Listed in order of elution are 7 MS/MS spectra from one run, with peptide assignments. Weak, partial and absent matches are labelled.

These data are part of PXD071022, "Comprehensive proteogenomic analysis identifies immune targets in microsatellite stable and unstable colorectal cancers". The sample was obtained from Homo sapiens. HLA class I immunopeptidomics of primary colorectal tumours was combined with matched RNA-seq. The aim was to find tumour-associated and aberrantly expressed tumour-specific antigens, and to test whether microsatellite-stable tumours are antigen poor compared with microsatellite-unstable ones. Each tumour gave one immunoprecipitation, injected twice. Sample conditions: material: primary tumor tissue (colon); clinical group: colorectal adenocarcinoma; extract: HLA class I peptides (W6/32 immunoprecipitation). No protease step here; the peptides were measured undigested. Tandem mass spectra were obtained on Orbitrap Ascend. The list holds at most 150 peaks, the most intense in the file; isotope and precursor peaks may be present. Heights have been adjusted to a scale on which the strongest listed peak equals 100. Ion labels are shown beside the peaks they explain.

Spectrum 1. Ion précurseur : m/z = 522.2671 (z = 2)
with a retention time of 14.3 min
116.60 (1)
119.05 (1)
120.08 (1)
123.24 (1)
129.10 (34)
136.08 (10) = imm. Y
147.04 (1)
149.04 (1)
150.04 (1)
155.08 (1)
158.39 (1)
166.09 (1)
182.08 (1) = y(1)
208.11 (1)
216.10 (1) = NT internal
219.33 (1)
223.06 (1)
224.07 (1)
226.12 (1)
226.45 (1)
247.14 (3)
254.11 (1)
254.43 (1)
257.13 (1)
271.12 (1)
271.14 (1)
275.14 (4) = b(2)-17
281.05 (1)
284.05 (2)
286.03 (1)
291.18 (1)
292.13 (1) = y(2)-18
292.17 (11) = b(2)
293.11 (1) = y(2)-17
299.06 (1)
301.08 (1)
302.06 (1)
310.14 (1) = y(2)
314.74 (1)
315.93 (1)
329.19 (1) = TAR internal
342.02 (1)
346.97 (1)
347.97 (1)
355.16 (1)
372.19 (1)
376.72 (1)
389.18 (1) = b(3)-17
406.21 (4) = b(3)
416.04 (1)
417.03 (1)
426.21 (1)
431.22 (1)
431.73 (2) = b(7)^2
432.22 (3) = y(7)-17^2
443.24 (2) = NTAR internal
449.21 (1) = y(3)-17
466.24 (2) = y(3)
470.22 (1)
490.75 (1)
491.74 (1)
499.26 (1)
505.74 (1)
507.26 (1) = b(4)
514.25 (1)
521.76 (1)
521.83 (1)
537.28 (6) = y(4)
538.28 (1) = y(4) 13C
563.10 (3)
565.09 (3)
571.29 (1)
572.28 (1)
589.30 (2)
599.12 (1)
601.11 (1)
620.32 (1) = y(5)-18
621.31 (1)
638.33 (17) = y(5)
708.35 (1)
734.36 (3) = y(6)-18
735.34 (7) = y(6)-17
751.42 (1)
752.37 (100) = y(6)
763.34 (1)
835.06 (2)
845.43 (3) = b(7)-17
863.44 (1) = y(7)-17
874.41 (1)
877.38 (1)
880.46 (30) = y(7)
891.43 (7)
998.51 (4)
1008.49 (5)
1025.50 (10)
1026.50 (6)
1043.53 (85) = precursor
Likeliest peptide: YKNTARQY
Confidence: 0.99
Source protein: Actin-histidine N-methyltransferase (SETD3, Q86TU7)
Precursor neutral mass: 1042.520 Da
Order taken from the database: none

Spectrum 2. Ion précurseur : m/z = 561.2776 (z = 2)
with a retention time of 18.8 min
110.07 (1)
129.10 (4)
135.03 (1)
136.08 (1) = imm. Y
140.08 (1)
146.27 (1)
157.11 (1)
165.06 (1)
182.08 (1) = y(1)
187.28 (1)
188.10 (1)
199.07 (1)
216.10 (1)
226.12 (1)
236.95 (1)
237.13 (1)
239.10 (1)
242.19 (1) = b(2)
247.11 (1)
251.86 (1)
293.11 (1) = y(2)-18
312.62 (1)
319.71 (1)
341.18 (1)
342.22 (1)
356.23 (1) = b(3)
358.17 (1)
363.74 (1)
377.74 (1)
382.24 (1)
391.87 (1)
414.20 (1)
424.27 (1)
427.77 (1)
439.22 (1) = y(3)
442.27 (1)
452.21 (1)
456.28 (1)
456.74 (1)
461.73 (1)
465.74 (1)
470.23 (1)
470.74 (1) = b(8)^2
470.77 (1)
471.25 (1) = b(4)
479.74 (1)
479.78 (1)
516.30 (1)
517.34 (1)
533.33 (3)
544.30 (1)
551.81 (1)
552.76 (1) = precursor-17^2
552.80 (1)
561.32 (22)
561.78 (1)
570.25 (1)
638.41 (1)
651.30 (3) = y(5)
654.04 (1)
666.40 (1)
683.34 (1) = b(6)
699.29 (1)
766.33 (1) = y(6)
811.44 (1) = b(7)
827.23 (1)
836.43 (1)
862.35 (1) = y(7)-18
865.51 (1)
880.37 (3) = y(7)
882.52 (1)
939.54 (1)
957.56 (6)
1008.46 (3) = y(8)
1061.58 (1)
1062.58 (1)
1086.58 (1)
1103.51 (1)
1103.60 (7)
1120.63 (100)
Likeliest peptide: IKNDPDKEY
Confidence: 0.90
Source protein: Exocyst complex component 7 (EXOC7, Q9UPT5)
Precursor neutral mass: 1120.541 Da
Order taken from the database: P5-D6

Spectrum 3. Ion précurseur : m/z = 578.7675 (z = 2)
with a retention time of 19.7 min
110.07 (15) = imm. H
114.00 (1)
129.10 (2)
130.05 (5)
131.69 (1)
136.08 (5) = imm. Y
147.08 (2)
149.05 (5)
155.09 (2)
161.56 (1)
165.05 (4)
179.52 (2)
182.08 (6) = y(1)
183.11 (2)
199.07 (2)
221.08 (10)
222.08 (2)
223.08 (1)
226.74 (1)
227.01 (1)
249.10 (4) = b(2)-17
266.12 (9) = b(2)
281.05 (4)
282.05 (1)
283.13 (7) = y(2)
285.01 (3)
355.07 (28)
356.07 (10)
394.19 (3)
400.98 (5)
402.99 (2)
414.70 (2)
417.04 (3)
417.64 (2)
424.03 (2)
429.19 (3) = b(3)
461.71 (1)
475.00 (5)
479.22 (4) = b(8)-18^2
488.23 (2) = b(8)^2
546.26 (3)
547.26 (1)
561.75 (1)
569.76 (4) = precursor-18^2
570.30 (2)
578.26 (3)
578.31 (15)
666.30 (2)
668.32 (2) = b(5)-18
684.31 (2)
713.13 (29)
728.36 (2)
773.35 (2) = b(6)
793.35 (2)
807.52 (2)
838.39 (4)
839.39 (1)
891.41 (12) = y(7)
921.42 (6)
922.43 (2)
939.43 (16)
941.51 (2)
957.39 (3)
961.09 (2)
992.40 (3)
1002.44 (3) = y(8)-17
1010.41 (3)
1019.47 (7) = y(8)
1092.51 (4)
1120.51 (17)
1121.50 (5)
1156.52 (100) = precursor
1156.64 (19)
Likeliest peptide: HQYKESTTY
Confidence: 0.99
Source protein: Intermembrane lipid transfer protein VPS13C (VPS13C, Q709C8)
Precursor neutral mass: 1155.520 Da
Order taken from the database: K4-S6

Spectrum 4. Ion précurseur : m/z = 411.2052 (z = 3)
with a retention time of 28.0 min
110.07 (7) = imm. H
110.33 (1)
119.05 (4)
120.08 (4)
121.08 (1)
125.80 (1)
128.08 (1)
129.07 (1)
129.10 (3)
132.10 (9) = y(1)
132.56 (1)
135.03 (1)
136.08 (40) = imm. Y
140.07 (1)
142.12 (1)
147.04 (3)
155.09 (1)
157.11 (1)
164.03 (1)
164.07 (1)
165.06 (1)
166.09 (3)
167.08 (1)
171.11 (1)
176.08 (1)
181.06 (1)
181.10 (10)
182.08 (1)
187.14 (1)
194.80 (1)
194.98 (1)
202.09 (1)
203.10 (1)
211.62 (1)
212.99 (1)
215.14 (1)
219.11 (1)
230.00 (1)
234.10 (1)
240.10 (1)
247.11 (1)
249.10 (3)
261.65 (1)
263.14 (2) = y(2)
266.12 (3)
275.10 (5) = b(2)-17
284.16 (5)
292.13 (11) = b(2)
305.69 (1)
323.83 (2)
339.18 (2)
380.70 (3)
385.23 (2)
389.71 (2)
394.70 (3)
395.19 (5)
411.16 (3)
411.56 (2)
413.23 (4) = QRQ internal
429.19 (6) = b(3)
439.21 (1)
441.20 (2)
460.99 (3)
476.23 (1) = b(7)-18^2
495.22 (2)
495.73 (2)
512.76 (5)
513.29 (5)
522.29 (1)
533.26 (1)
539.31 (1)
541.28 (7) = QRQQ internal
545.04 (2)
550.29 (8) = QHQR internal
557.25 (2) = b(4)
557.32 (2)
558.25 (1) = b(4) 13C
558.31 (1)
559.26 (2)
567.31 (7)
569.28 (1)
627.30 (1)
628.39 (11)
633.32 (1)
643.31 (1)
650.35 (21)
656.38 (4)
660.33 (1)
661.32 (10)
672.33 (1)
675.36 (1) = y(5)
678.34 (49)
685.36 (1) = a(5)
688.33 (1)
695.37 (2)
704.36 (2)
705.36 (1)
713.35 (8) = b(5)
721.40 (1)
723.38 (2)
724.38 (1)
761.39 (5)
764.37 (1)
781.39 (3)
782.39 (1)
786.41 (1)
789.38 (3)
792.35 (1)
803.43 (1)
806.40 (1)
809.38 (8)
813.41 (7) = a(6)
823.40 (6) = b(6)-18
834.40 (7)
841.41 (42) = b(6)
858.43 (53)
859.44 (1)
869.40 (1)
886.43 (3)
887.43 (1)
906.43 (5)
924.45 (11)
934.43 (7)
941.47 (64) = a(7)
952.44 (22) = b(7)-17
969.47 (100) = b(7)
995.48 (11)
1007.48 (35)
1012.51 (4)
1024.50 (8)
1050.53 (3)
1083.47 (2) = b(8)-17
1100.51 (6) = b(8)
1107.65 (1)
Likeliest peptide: YQHQRQQML
Confidence: 0.99
Source protein: Neural proliferation differentiation and control protein 1 (NPDC1, Q9NQX5)
Precursor neutral mass: 1230.594 Da
Order taken from the database: Y1-Q2

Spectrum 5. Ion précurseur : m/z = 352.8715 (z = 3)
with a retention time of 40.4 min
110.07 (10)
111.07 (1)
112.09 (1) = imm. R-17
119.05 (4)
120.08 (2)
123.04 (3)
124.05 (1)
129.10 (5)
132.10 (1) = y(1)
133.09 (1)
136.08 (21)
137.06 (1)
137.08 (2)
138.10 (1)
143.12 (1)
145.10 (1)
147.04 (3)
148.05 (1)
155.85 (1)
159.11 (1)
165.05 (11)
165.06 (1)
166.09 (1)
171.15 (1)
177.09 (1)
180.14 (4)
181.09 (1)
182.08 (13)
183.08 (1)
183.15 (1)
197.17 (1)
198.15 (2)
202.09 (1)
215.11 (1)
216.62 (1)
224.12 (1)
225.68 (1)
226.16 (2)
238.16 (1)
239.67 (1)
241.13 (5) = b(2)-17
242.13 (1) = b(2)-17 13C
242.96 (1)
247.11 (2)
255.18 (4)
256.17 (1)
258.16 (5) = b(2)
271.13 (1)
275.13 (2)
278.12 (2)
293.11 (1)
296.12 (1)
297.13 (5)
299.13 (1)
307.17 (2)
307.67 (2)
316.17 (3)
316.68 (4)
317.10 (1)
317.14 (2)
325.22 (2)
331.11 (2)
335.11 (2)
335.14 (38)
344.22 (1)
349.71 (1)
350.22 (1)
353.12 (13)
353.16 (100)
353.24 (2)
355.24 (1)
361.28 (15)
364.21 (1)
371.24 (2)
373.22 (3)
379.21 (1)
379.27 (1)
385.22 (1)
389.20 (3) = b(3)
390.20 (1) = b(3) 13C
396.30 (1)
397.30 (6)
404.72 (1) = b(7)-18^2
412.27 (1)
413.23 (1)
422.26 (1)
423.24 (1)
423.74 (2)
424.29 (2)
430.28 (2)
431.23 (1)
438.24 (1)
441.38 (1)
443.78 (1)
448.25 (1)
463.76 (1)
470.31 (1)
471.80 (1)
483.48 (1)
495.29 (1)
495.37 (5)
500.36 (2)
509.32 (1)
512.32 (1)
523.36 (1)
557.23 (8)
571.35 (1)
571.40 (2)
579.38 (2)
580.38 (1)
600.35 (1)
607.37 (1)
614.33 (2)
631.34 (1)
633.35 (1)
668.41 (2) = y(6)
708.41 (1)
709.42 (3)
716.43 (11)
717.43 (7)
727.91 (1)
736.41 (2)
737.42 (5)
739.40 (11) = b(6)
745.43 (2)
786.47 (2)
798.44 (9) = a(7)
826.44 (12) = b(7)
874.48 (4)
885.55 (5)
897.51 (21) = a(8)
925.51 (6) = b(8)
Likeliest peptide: TRMPPRSVL
Confidence: 0.90
Source protein: Integrator complex subunit 1 (INTS1, Q8N201)
Precursor neutral mass: 1055.593 Da
Order taken from the database: T1-R2, P4-R6

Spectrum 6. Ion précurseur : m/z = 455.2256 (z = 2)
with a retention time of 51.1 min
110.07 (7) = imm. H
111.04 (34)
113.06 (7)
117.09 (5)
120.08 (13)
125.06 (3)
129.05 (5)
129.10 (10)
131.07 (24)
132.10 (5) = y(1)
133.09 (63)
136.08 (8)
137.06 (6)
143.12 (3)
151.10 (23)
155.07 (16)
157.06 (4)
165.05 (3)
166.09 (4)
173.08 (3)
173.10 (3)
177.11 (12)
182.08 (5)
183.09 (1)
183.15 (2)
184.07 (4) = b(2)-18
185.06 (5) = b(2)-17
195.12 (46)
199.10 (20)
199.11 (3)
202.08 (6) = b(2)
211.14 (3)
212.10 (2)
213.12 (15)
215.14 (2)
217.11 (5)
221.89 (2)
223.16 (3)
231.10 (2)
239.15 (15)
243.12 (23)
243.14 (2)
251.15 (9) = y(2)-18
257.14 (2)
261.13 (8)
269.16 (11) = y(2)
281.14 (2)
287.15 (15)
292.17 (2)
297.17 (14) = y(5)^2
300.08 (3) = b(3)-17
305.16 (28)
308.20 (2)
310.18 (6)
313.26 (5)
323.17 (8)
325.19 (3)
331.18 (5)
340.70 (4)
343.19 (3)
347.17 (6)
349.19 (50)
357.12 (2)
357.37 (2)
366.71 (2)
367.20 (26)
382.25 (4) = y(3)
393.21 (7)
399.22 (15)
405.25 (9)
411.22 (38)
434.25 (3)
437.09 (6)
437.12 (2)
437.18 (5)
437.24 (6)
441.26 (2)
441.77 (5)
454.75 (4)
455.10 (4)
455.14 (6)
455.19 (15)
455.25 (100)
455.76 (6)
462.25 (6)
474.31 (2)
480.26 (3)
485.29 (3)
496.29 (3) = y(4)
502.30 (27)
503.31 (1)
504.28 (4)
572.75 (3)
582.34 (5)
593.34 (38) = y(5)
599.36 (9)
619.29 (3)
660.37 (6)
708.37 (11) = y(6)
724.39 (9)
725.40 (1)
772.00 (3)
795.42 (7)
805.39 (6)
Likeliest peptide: NSDPNLHL
Confidence: 0.90
Source protein: Protein Niban 2 (NIBAN2, Q96TA1)
Precursor neutral mass: 908.437 Da
Order taken from the database: N1-S2

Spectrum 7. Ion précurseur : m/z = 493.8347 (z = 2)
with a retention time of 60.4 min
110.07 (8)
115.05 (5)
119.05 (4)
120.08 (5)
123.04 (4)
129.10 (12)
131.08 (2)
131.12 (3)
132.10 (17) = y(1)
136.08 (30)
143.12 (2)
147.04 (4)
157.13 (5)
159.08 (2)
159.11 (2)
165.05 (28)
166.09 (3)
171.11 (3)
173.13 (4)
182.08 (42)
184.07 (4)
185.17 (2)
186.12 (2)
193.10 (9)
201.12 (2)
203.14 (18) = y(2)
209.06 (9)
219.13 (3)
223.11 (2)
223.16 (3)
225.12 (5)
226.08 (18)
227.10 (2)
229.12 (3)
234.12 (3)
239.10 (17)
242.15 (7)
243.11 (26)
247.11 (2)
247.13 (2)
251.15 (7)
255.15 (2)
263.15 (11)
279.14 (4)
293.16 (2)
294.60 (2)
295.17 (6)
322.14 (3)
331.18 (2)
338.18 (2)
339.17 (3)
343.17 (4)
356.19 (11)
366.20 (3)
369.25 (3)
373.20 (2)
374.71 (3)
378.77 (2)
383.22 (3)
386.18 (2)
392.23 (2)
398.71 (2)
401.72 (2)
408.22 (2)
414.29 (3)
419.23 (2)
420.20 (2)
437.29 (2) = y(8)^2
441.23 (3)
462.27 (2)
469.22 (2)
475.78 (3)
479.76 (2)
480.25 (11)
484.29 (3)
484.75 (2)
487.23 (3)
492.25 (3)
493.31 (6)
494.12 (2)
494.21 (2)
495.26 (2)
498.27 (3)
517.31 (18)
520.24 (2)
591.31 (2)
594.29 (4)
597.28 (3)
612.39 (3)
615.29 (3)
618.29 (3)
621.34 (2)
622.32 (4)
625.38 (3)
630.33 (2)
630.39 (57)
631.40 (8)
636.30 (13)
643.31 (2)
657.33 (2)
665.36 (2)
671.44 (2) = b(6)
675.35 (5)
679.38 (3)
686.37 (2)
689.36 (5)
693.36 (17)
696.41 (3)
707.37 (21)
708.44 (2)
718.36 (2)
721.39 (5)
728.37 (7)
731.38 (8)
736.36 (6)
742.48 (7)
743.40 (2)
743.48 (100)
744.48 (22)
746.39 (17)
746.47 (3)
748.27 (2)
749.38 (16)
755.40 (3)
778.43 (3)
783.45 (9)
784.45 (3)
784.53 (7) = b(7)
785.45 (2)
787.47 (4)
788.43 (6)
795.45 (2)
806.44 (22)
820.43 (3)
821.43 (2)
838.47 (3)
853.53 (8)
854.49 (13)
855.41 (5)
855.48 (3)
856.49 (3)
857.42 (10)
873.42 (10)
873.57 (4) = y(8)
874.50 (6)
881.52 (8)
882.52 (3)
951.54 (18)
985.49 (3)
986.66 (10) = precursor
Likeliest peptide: IKKLSTIAL
Confidence: 0.50
Close rivals: LISTLKKAL (prob. 0.15); LFLLLALAL (prob. 0.10); something else (prob. 0.25)
Precursor neutral mass: 985.655 Da